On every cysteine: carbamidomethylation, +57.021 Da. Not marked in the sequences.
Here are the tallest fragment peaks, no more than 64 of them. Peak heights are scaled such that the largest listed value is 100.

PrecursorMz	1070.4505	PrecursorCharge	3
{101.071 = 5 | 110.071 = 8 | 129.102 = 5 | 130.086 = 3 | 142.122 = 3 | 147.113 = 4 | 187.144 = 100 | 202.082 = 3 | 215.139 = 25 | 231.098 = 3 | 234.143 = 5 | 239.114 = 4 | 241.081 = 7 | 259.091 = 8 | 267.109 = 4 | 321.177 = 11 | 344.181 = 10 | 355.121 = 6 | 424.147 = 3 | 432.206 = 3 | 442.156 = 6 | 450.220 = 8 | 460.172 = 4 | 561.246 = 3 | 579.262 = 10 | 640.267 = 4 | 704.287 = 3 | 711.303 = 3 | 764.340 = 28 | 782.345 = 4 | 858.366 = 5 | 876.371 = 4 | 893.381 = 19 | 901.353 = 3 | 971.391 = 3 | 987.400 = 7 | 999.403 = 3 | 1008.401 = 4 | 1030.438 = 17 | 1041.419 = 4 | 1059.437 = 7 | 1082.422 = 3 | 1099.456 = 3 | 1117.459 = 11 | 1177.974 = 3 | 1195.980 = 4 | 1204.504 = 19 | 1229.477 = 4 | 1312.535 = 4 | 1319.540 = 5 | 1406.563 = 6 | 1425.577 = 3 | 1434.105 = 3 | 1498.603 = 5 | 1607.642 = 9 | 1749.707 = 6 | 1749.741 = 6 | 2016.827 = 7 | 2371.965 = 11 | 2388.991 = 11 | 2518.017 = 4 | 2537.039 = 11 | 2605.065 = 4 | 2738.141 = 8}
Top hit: TIEENSFGSQTHEAASNSDSSHEGQEESSK [99%]
Calculated monoisotopic mass: 3208.3301 Da; Explained intensity: 75%; Residues the ladder does not order: T1-I2, E4-F7, G8-T11, H12-E13, S16-N17, G24-Q25
Ions assigned: imm Q (101.071), imm H (110.071), y1-H2O (129.102), y1-NH3 (130.086), y1 (147.113), a2 (187.144), internal NS (202.082), b2 (215.139), internal EE-CO (231.098), y2 (234.143), internal TH (239.114), internal EE-H2O (241.081), internal EE (259.091), internal HE (267.109), y3 (321.177), b3 (344.181), y4-H2O (432.206), y4 (450.220), y5-H2O (561.246), y5 (579.262), y7 (764.340), y8 (893.381), y19-H2O(2+) (999.403), y19(2+) (1008.401), y9 (1030.438), y10-H2O (1099.456), y10 (1117.459), y11 (1204.504), y12 (1319.540), y13 (1406.563), y15 (1607.642), y17 (1749.707), y23-NH3 (2371.965), y23 (2388.991), y24-H2O (2518.017), y25-H2O (2605.065)

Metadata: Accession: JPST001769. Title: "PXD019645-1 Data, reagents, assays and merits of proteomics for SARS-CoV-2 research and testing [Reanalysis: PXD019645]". The digestion used trypsin. For these measurements the instrument was Orbitrap Fusion Lumos.